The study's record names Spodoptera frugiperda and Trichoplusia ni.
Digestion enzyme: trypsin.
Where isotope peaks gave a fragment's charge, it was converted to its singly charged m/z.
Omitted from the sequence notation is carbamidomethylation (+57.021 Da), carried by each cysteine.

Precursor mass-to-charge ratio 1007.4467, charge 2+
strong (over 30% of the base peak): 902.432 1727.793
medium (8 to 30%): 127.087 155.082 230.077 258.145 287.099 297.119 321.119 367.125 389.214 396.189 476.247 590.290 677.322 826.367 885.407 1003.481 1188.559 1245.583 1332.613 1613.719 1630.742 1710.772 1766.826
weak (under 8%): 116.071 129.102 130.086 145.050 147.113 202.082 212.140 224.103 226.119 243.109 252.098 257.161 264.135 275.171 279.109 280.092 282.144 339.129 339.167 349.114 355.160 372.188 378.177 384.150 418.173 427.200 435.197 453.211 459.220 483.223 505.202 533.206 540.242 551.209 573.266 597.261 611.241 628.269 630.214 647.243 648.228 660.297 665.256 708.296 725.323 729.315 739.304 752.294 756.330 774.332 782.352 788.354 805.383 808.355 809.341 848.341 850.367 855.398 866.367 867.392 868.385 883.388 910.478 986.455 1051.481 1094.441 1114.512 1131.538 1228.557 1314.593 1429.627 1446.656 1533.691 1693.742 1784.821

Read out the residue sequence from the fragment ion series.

For the precursor at m/z 1007.4467 in charge state 2+, the neutral mass is 2012.879 Da.

Stepping through the y ions from the C-terminus, beginning from water plus a proton (19.018):
y1 147.113: +128.095 = K
y2 275.171: +128.058 = Q
y3 389.214: +114.043 = N
y4 476.247: +87.033 = S
y5 590.290: +114.043 = N
y6 677.322: +87.032 = S
y7 805.383: +128.061 = Q
y8 902.432: +97.049 = P
y9 1003.481: +101.049 = T
y10 1131.538: +128.057 = Q
y11 1188.559: +57.021 = G
y12 1245.583: +57.024 = G
y13 1332.613: +87.030 = S
y14 1446.656: +114.043 = N
y15 1533.691: +87.035 = S
y16 1630.742: +97.051 = P
y17 1727.793: +97.051 = P
y18 1784.821: +57.028 = G
End of the y ladder to MH+: 229.07 = maybe D + N; order not shown

Start at 1.007 (a proton) and follow the b series from the N-terminus:
b2 230.077: +229.070 = maybe D + N; order not shown
b3 287.099: +57.022 = G
b4 384.150: +97.051 = P

Combined: <gap 229.070>GPPSNSGGQTPQSNSNQK. These steps give only the mass of each gap.

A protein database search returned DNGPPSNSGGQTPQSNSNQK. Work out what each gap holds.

DN accounts for the 229.070 gap (calc. 229.070).
The peptide's calculated mass is 2012.878 Da.

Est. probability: 99%
Peak assignments:
ion	m/z
int GP-CO	127.087
y(1)-H2O	129.102
y(1)-NH3	130.086
y(1)	147.113
int GP	155.082
a(2)	202.082
int PQ	226.119
b(2)	230.077
int NQ	243.109
y(2)-H2O	257.161
y(2)-NH3	258.145
int PPS-H2O	264.135
y(2)	275.171
int PPS	282.144
b(3)	287.099
int GPPS	339.167
b(4)-NH3	367.125
y(3)-NH3	372.188
b(4)	384.150
y(3)	389.214
int PPSN	396.189
y(4)-NH3	459.220
y(4)	476.247
int PPSNS	483.223
int PPSNSG	540.242
b(6)-NH3	551.209
y(5)-NH3	573.266
y(5)	590.290
int PQSNSN	628.269
y(6)-NH3	660.297
b(7)-NH3	665.256
y(6)	677.322
y(7)-NH3	788.354
y(7)	805.383
y(17)-H2O(2+)	855.398
y(8)-NH3	885.407
y(8)	902.432
y(9)-NH3	986.455
y(9)	1003.481
b(12)-H2O	1094.441
y(10)-NH3	1114.512
y(10)	1131.538
y(11)	1188.559
y(12)-NH3	1228.557
y(12)	1245.583
y(13)-H2O	1314.593
y(13)	1332.613
y(14)-NH3	1429.627
y(14)	1446.656
y(15)	1533.691
y(16)-NH3	1613.719
y(16)	1630.742
y(17)-NH3	1710.772
y(17)	1727.793
y(18)	1784.821